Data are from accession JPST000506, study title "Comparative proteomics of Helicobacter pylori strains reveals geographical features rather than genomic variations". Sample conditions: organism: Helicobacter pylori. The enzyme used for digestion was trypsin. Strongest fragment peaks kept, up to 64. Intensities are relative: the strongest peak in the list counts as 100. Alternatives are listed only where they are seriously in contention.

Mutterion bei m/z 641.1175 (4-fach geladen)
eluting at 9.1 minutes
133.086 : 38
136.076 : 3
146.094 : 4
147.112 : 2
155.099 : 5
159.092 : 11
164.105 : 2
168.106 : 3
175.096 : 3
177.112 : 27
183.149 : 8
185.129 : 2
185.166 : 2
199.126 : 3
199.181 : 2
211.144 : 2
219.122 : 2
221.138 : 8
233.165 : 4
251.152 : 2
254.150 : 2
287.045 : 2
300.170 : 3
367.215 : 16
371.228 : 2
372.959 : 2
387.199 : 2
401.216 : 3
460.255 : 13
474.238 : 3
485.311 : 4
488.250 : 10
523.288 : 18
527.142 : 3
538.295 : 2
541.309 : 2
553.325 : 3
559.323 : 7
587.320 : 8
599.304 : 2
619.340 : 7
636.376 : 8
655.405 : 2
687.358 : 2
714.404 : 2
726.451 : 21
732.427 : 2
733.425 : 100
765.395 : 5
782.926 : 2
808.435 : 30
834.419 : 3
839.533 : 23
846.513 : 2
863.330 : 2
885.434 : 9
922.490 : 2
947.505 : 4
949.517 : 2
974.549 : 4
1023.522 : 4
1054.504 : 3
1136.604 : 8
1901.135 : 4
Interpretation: KGSVILGALLSSLWLTNPLNAHEK - very likely, 90%
PTMs: none | Elemental formula: C117H193N31O33 | Monoisotopic mass: 2560.4377 Da | Precursor mass error: +1.2 ppm | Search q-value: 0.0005 | Residues the ladder does not order: K1-I5, L6-G7, L10-W14, T16-N17, P18-E23
Peak identities: y1+ = 147.112; imm. W = 159.092; internal WLT = 401.216; internal SSLW = 474.238; b5+ = 485.311; b7+ = 655.405; b8+ = 726.451; y7+ = 808.435; b9+ = 839.533; y9+ = 1023.522; y10+ = 1136.604
Likely co-fragmented peptide: LFGTQFALSLIPLGGYVK (3+), giving y5+ = 523.288; y6+ = 636.376; y7+ = 733.425; b7+ = 765.395; y8+ = 846.513